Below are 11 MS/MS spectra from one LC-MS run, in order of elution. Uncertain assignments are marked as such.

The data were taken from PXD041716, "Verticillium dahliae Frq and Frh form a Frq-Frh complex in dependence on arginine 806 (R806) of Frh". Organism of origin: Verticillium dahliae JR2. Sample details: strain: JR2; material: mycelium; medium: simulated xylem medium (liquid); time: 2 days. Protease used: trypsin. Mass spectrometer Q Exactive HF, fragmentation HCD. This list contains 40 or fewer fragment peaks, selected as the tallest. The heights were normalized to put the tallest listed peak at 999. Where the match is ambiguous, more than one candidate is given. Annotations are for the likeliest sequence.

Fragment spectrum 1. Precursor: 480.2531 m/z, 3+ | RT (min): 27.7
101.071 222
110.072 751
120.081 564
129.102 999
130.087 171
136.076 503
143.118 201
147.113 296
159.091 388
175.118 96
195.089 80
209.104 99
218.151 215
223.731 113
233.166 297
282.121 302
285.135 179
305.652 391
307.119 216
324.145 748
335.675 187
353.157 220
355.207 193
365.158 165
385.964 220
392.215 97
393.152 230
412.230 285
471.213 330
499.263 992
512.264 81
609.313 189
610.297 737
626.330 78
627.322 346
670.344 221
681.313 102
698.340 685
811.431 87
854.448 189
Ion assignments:
101.071	immonium Q
110.072	immonium H
120.081	immonium F
129.102	y1-H2O
130.087	y1-NH3
147.113	y1
159.091	immonium W
195.089	internal GH
209.104	internal HA
218.151	y2
282.121	internal SGH
285.135	internal HF
305.652	y6-NH3 2+
324.145	b2
353.157	internal SGHA
355.207	y3
412.230	y4
471.213	b3
499.263	y5
609.313	y6-H2O
610.297	y6-NH3
626.330	y12 2+
627.322	y6
670.344	a6
698.340	b6
811.431	b7
854.448	y9
First choice: WHFIGGLQSGHAK isolated at M+1
Confidence in the match: 99%
Share of listed intensity explained: 80%

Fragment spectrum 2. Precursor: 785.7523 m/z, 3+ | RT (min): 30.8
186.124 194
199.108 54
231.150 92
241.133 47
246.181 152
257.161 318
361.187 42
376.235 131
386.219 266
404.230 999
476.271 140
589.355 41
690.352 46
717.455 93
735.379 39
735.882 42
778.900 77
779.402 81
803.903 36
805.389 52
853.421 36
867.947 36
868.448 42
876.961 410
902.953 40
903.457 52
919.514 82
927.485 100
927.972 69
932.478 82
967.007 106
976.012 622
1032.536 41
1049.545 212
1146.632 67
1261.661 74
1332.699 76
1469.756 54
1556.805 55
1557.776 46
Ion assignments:
186.124	internal GK
199.108	internal PT
246.181	y2
257.161	b3
376.235	a4
386.219	b4-H2O
404.230	b4
476.271	y4
589.355	y5
717.455	y6
735.379	y13 2+
735.882	y13 2+ isotope
778.900	y14 2+
779.402	y14 2+ isotope
867.947	y16-H2O 2+
868.448	b9-NH3
876.961	y16 2+
919.514	y8
927.485	y17 2+
967.007	y18-H2O 2+
976.012	y18 2+
1049.545	y19 2+
1146.632	y10
1261.661	y11
1332.699	y12
1469.756	y13
1556.805	y14
First choice: AGKFPTPVSHADNLSDKITEVK isolated at M+1
Confidence in the match: 99%
Share of listed intensity explained: 87%; Protein: Ribosomal protein (BJF96_g1783, A0A2J8DSQ3)

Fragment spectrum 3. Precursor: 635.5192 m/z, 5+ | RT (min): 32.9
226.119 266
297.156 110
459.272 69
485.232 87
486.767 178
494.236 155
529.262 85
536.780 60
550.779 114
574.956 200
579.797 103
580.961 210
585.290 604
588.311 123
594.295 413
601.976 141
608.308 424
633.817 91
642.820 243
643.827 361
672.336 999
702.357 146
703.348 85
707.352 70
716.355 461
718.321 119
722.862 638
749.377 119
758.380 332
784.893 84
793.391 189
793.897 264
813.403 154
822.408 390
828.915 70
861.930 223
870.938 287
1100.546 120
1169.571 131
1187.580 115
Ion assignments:
226.119	internal PGA
297.156	internal PGAA
459.272	y5
485.232	b9-H2O 2+
486.767	y9 2+
494.236	b9 2+
529.262	b15 3+
550.779	b10 2+
579.797	y11 2+
580.961	y19 3+
585.290	b11-H2O 2+
588.311	y6
594.295	b11 2+
608.308	y12 2+
633.817	b12-H2O 2+
642.820	b12 2+
643.827	y13 2+
672.336	y14 2+
707.352	b13-H2O 2+
716.355	b13 2+
718.321	b6
722.862	y15 2+
749.377	y16-H2O 2+
758.380	y16 2+
793.391	b15 2+
793.897	y17 2+
813.403	y18-H2O 2+
822.408	y18 2+
828.915	b16 2+
861.930	y19-H2O 2+
870.938	y19 2+
1100.546	b10
1169.571	b11-H2O
1187.580	b11
First choice: VETHNHPTAISPFPGAATGAGGEIRDEGAVGR isolated at M+2
Confidence in the match: 99%
Share of listed intensity explained: 92%

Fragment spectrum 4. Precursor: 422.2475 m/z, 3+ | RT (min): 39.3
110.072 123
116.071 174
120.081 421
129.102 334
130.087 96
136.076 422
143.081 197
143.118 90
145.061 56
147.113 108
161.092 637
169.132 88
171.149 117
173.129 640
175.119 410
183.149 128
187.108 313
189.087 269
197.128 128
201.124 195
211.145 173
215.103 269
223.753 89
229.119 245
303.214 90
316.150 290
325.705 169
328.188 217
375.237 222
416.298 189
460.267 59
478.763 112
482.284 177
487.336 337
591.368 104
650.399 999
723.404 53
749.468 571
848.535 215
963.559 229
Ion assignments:
136.076	immonium Y
161.092	a2
173.129	internal SL-CO
175.119	y1
187.108	internal DV-CO
189.087	b2
201.124	internal SL
215.103	internal DV
229.119	internal LD
303.214	y2
316.150	internal SLD
325.705	y5 2+
328.188	internal LDV
375.237	y6 2+
416.298	y3
482.284	y8 2+
487.336	y4
650.399	y5
749.468	y6
848.535	y7
963.559	y8
First choice: TSLDVVYALKR
Confidence in the match: 99%
Share of listed intensity explained: 73%; Protein: Histone H4 (BJF96_g1698, A0A2J8CDB3); Peptide ends: one end was not made by the enzyme

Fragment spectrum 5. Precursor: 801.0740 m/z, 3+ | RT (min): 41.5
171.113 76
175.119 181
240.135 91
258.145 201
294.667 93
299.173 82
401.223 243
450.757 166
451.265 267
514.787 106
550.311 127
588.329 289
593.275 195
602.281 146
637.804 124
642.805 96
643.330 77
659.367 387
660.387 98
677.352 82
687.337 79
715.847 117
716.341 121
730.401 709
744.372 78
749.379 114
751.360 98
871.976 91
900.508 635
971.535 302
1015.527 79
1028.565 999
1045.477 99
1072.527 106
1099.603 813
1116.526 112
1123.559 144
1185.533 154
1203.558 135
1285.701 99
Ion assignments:
171.113	internal VA
175.119	y1
240.135	b3-H2O
258.145	b3
294.667	y4 2+
299.173	internal VAGA
401.223	y7 2+
450.757	y8 2+
451.265	y3
514.787	y10 2+
550.311	y11 2+
588.329	y4
593.275	b12-H2O 2+
602.281	b12 2+
642.805	b13-H2O 2+
659.367	y5
687.337	b14 2+
715.847	b15 2+
730.401	y6
751.360	b16 2+
871.976	y17 2+
900.508	y8
971.535	y9
1015.527	y20 2+
1028.565	y10
1045.477	b10
1072.527	y21 2+
1099.603	y11
1116.526	b11
1185.533	b12-H2O
1203.558	b12
1285.701	y13
First choice: GVTNSAEKQ(deam)EASVAGAVAAAHYIR
Confidence in the match: 70%
Not ruled out: GVTN(deam)SAEKQEASVAGAVAAAHYIR (prob. 10%)
The peaks do not settle the modification site.

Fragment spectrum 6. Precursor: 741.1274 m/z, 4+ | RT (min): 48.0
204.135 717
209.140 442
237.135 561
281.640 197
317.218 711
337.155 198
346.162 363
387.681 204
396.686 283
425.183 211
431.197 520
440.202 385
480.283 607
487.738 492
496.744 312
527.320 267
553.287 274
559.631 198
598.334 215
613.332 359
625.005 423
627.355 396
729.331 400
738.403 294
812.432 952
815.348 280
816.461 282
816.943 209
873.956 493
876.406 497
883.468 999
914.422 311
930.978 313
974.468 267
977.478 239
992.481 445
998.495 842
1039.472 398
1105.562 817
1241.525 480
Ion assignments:
204.135	y2
209.140	a2
237.135	b2
281.640	b5 2+
317.218	y3
337.155	b6-H2O 2+
346.162	b6 2+
387.681	b7-H2O 2+
396.686	b7 2+
425.183	internal NFY
431.197	b8-H2O 2+
440.202	b8 2+
480.283	y4
487.738	b9-H2O 2+
496.744	b9 2+
553.287	b10 2+
627.355	y5
738.403	b13 2+
812.432	y7
873.956	b16 2+
883.468	y8
930.978	b17 2+
974.468	b9-H2O
992.481	b9
998.495	y9
1105.562	b10
First choice: HVTHSETSLIKIEGVDNTDAANFYLGK isolated at M+2
Confidence in the match: 98%
Share of listed intensity explained: 73%

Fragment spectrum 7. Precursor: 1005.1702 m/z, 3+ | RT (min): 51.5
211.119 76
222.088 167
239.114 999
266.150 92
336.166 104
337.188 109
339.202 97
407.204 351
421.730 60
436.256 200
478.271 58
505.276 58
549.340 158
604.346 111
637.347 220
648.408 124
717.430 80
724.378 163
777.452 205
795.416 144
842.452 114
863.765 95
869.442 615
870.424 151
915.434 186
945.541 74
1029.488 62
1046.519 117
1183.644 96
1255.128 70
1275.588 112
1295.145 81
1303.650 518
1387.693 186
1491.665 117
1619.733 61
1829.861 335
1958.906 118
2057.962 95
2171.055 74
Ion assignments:
211.119	a2
239.114	b2
266.150	internal PAP
336.166	b3
337.188	internal APPA
339.202	internal PIQ
407.204	b4
421.730	b9 2+
436.256	internal PPAAV
478.271	b10 2+
505.276	internal PAPPAA
549.340	internal PPAAVI
637.347	y5
724.378	y6
795.416	y7
842.452	b9
915.434	y17 2+
1029.488	y19 2+
1046.519	y9
1183.644	b12
1255.128	y24 2+
1275.588	y12
1295.145	y25-NH3 2+
1303.650	y25 2+
1387.693	y27 2+
1491.665	y14
1619.733	y15
1829.861	y17
1958.906	y18
2057.962	y19
2171.055	y20
First choice: THPAPPAAVIVEPIQSEGGDNHASPAFFR isolated at M+1
Confidence in the match: 99%
Share of listed intensity explained: 76%

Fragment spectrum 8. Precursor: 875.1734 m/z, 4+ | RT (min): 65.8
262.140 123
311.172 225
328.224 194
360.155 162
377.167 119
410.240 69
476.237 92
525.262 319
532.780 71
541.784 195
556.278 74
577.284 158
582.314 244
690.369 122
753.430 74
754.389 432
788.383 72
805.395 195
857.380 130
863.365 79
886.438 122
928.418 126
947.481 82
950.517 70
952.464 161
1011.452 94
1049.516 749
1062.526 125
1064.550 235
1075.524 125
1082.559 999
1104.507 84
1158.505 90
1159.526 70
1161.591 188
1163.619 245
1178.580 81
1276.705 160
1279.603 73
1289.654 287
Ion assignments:
262.140	y2
328.224	b3
360.155	internal PFD
377.167	y3
476.237	y4
525.262	y9 2+
577.284	y5
690.369	y6
805.395	y7
952.464	y8
1011.452	y18-NH3 2+
1049.516	y9
1062.526	b9
1159.526	y21-NH3 2+
1161.591	b10
1279.603	y11
1289.654	b11
First choice: TILVYGHYDVQPADKSDGWATEPFDLTVDDK isolated at M+2
Confidence in the match: 99%
Share of listed intensity explained: 44%; Protein: Peptidase M20 dimerisation domain-containing protein (BJF96_g7025, A0A2J8DQE1)

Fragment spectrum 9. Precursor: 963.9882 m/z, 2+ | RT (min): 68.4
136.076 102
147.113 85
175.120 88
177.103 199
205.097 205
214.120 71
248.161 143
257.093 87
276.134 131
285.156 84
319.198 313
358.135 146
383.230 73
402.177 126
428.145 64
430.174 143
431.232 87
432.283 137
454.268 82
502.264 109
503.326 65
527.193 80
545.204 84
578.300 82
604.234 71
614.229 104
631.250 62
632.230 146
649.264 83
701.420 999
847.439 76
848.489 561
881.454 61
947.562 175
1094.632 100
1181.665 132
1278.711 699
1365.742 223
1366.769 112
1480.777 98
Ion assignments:
147.113	y1
177.103	a2
205.097	b2
248.161	y2
276.134	b3
319.198	y3
358.135	internal AGND
383.230	internal PTAI
430.174	b5-NH3
431.232	internal PSFV
432.283	y4
454.268	internal PTAIA
503.326	y5
545.204	b6-NH3
578.300	internal PSFVF
631.250	b7-H2O
632.230	b7-NH3
649.264	b7
701.420	y7
848.489	y8
947.562	y9
1094.632	y10
1181.665	y11
1278.711	y12
1365.742	y13
1480.777	y14
First choice: GFAGNDSPSFVFPTAIATK
Confidence in the match: 99%
Share of listed intensity explained: 81%; Peptide ends: one end was not made by the enzyme

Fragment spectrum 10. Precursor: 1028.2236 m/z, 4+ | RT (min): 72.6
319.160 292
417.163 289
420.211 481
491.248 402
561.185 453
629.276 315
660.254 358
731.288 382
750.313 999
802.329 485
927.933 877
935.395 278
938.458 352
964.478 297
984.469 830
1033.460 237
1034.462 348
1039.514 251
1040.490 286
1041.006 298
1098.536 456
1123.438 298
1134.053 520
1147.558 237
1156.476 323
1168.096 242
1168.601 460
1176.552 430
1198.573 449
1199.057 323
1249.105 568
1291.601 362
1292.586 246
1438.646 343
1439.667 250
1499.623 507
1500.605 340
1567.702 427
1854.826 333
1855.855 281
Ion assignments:
319.160	y3
417.163	internal TEAD
420.211	y4
491.248	y5
750.313	b13 2+
927.933	y17 2+
938.458	y9
984.469	y18 2+
1039.514	y10
1041.006	y19 2+
1098.536	y20 2+
1134.053	y21 2+
1156.476	b10
1176.552	y11
1198.573	y22 2+
1249.105	y23 2+
1291.601	y12
1438.646	y13
1499.623	b13
1567.702	y14
1854.826	y17
First choice: FTQC(cam)FGDKGDVEDITEADIISTVEFDHTGNYLATGDK isolated at M+1
Confidence in the match: 99%
Share of listed intensity explained: 62%

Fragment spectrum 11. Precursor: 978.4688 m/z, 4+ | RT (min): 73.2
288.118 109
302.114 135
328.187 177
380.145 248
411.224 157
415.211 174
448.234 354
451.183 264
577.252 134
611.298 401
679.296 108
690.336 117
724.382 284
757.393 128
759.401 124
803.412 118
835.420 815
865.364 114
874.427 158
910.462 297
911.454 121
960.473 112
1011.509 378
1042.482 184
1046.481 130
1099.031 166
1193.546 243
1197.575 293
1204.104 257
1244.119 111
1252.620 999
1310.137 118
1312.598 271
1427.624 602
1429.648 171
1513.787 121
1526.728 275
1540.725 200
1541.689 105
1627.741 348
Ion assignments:
288.118	internal TDA
302.114	internal DW
380.145	b3
451.183	b4
679.296	b6
759.401	y7
835.420	y23 3+
865.364	b7
874.427	y8
1042.482	y19 2+
1046.481	y10
1099.031	y20 2+
1193.546	y11
1204.104	y22 2+
1244.119	y23-NH3 2+
1252.620	y23 2+
1310.137	y24 2+
1526.728	y14
First choice: YTDAIDWLNAQDPPILNEEGKPHVFGDDIAEAAER isolated at M+1
Confidence in the match: 60%
Not ruled out: YTDAIDWLN(deam)AQDPPILNEEGKPHVFGDDIAEAAER (prob. 25%); YTDAIDWLNAQ(deam)DPPILNEEGKPHVFGDDIAEAAER (prob. 5%)
The 1 Da shift has two readings: isotope or deamidation.